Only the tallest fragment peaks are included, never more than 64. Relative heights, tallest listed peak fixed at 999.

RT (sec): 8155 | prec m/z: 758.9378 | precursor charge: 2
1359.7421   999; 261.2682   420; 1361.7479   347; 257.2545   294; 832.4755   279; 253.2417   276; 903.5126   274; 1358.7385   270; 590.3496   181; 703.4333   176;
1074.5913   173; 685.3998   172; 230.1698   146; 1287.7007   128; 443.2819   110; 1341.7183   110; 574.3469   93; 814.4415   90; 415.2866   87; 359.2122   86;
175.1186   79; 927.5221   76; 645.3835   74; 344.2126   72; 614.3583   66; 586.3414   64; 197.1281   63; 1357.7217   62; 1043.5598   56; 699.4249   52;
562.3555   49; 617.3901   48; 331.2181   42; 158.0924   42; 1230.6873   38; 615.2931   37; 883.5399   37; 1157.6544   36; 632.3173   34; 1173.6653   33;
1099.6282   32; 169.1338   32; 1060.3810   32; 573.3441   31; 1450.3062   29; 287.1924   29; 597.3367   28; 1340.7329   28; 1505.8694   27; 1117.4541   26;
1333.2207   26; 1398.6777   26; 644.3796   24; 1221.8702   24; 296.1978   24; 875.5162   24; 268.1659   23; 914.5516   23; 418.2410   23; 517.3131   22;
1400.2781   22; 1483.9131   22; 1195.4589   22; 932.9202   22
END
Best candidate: (+229.16)-GGVFLEAPVVGSR - 0.99
Modifications: a TMT 6/10/11-plex tag on the N-terminus; Theoretical neutral mass: 1515.8612 Da; Backbone bonds with an ion: 10 of 12; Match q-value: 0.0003; Source protein: Cytokine-like nuclear factor N-PAC (MGAL_10B076947, A0A8B6GPA0); Position in protein: 201-213; Species: Mytilus galloprovincialis; Order not shown by the fragments: V10-S12
Assignments: 158.0924 y1-NH3 | 175.1186 y1 | 230.1698 intact tag | 268.1659 internal APV | 287.1924 b1 | 296.1978 internal PVV | 344.2126 b2 | 415.2866 a3 | 418.2410 y4 | 443.2819 b3 | 517.3131 y5 | 562.3555 a4 | 590.3496 b4 | 597.3367 y6-NH3 | 614.3583 y6 | 685.3998 y7 | 703.4333 b5 | 814.4415 y8 | 832.4755 b6 | 875.5162 a7 | 903.5126 b7 | 927.5221 y9 | 1074.5913 y10 | 1099.6282 b9 | 1173.6653 y11 | 1230.6873 y12

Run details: The sample under study is from Mytilus galloprovincialis. Sample conditions: run type: fraction series; material: gills; mixed conditions: control, solvent control (acetone) and TDCPP 10 µg/L at 7 and 28 days; extract: high pH reversed-phase peptide fraction; fraction: fraction 6. Digestion enzyme: trypsin. These spectra were measured on LTQ Orbitrap Elite.